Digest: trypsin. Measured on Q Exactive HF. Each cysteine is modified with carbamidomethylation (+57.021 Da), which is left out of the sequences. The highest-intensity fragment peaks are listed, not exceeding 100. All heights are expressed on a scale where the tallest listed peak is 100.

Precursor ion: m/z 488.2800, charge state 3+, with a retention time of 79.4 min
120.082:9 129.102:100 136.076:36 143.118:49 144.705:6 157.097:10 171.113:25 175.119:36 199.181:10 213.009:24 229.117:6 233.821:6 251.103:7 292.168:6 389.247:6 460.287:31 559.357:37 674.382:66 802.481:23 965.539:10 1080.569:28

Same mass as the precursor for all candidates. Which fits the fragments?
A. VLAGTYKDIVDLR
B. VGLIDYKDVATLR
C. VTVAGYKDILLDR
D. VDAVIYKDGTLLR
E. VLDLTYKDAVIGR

The peptide is VGLIDYKDVATLR (B).

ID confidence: 99%
Peaks accounted for: a2+ 129.102; imm(Y) 136.076; internal-GL-CO 143.118; b2+ 157.097; internal-GL 171.113; y1+ 175.119; internal-ID 229.117; internal-YK 292.168; y3+ 389.247; y4+ 460.287; y5+ 559.357; y6+ 674.382; y7+ 802.481; y8+ 965.539; y9+ 1080.569